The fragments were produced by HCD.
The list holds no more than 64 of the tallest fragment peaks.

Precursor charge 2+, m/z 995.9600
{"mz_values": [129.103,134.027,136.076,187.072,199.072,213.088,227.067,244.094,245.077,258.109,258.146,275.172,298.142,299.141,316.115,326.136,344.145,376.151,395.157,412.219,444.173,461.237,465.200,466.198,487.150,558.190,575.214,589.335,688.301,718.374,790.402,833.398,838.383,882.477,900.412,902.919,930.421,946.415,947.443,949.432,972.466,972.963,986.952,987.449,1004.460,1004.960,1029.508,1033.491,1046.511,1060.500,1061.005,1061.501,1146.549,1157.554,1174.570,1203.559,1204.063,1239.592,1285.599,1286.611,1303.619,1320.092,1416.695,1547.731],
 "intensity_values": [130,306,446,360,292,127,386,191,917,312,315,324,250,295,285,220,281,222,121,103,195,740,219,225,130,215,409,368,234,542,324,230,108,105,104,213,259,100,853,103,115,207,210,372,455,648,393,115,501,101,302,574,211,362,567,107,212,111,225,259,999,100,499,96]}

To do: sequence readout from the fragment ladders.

The precursor's neutral mass is 1989.905 Da, given m/z 995.9600 and charge 2+.

With water plus a proton (19.018) as the starting point, the y ladder from the C-terminus reads:
y2 275.172: +256.154 = a mass that would fit K + Q
y 461.237: +186.065 = a mass that would fit W, or A + D, or E + G
y 589.335: +128.098 = K
y 718.374: +129.039 = E
y 833.398: +115.024 = D
y 947.443: +114.045 = N
y 1046.511: +99.068 = V
y 1174.570: +128.059 = Q
y 1303.619: +129.049 = E
y 1416.695: +113.076 = L/I
y 1547.731: +131.036 = M
Last y -> MH+ (whole peptide): 443.18 = a stretch of undetermined residues

b ladder from the N-terminus, baseline proton = 1.007:
b 187.072: +186.065 = a mass that would fit W, or A + D, or E + G
b 316.115: +129.043 = E
b 444.173: +128.058 = Q
b 575.214: +131.041 = M
b 688.301: +113.087 = L/I

That gives <gap 186.065>EQMLEQVNDEK<gap 186.065><gap 256.154>; these steps do not settle the rest. L is written for L/I.

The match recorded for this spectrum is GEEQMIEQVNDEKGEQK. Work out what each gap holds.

The gap of 186.065 is GE, calculated 186.064.
The gap of 186.065 is GE, calculated 186.064.
The gap of 256.154 is QK, calculated 256.154.
Calculated mass 1989.895 Da; observed 1989.905 Da.

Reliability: firm
Identified fragments: 1303.619 (y11), 245.077 (int(DE)), 947.443 (y8), 461.237 (y4), 1174.570 (y10), 718.374 (y6), 1046.511 (y9), 1416.695 (y12), 575.214 (b5), 227.067 (int(DE-H2O)), 987.449 (prec-NH3^2), 589.335 (y5), 1157.554 (y10-NH3), 187.072 (b2), 275.172 (y2), 258.146 (y2-NH3), 258.109 (int(EQ)), 316.115 (b3), 1286.611 (y11-H2O M+1), 930.421 (y8-NH3), 688.301 (b6), 833.398 (y7), 1285.599 (y11-H2O), 558.190 (b5-NH3), 902.919 (y15^2), 986.952 (prec-H2O^2), 444.173 (b4), 129.103 (y1-H2O), 1547.731 (y13)